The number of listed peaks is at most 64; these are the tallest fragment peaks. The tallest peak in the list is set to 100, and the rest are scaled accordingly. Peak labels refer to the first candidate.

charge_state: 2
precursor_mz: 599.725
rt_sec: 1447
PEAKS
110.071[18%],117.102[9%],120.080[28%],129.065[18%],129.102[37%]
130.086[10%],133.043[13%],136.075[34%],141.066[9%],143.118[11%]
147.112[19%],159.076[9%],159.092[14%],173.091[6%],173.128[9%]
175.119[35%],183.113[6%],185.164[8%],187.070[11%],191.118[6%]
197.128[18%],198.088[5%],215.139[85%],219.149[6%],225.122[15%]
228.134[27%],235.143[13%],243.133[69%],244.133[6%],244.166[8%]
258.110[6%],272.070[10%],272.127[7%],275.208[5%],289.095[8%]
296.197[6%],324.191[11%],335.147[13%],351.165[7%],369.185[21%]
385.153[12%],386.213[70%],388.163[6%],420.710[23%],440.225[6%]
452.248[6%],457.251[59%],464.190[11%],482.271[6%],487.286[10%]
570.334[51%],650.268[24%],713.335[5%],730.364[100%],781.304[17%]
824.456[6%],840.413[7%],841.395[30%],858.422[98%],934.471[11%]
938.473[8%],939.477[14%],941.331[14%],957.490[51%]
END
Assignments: 175.119: y1, 335.147: y2, 464.190: y3, 650.268: y4, 781.304: y5, 941.331: y6, 129.065: b2, 258.110: b3, 133.043: immonium C(cam), 159.092: immonium W
Call: AGEC[Carbamidomethyl]MWEC[Carbamidomethyl]R
Posterior probability: 0.90
Formula: C47H71N15O16S3
Intensity explained: 13%
Cleavages seen: 7 of 8
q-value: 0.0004
Order not fixed by the main ion series: A1-G2
Probable second peptide in the scan: ELVQC[Carbamidomethyl]LAPNR/2 at m/z 600.31, with 243.133: b2, 386.213: y3, 457.251: y4, 570.334: y5, 730.364: y6, 858.422: y7, 957.490: y8

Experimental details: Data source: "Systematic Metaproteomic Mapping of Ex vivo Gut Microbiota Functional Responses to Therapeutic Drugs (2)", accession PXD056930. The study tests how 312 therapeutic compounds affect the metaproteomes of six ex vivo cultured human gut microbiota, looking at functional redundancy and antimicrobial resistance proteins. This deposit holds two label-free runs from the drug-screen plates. Conditions of this sample: organism: human gut metagenome; material: feces (ex vivo cultured gut microbiota). The enzyme used for digestion was trypsin. Instrument: Orbitrap Exploris 480; fragmentation: HCD.